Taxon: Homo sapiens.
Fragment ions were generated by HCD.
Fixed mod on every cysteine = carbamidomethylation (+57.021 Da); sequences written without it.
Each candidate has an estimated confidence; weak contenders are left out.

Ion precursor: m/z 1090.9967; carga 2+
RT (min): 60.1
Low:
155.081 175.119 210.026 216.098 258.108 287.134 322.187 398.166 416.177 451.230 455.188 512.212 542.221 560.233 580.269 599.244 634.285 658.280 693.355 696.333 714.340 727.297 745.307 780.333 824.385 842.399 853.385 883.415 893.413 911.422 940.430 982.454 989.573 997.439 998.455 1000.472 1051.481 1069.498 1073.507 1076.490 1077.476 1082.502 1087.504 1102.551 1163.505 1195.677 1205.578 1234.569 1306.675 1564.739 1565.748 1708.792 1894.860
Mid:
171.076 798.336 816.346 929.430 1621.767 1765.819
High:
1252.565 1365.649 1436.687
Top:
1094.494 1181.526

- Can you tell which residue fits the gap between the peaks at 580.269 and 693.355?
  Between the peaks lies a gap of 113.086, matching leucine or isoleucine (L/I), for which the residue mass is 113.084.

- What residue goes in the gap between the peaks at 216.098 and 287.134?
  The gap is 71.036, which matches alanine (A), residue mass 71.037.

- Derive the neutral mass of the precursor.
  2179.979 Da, from (m/z − 1.00728) × 2.

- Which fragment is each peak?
  y1 +R = 175.119, y2 +F = 322.187, y3 +E = 451.230, y4 +E = 580.269, y5 +L = 693.355, y6 +C = 853.385, y7 +S = 940.430, y8 +G = 997.439, y9 +P = 1094.494, y10 +S = 1181.526, y11 +A = 1252.565, y12 +L = 1365.649, y13 +A = 1436.687, y14 +Q = 1564.739, y15 +G = 1621.767, y16 +S = 1708.792, y17 +G = 1765.819, y17++ = 883.415, y18 +E = 1894.860, b3 +SAG = 216.098, b4 +A = 287.134, b5 +E = 416.177, b7 +GS = 560.233, b9 +GQ = 745.307, b10 +A = 816.346, b11 +L = 929.430, b12 +A = 1000.472, b13 +S = 1087.504, y9-H2O = 1076.490, y9-NH3 = 1077.476, y10-H2O = 1163.505, b5-H2O = 398.166, b6-H2O = 455.188, b7-H2O = 542.221, b8-H2O = 599.244, b9-H2O = 727.297, b10-H2O = 798.336, b11-H2O = 911.422, b12-H2O = 982.454, b13-H2O = 1069.498, int(PG) = 155.081, int(GAE) = 258.108, y14 iso1 = 1565.748

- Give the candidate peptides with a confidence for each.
  SAGAEGSGQALASPGSCLEEFR, high

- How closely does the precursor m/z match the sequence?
  Expected m/z 1090.9975; deviation -0.7 ppm.

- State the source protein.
  Collagen alpha-1(IV) chain (COL4A1, P02462), residues 1588 to 1609 (other genes whose proteins hold it: 1).

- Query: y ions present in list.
  y1, y2, y3, y4, y5, y6, y7, y8, y9, y10, y11, y12, y13, y14, y15, y16, y17 and y18.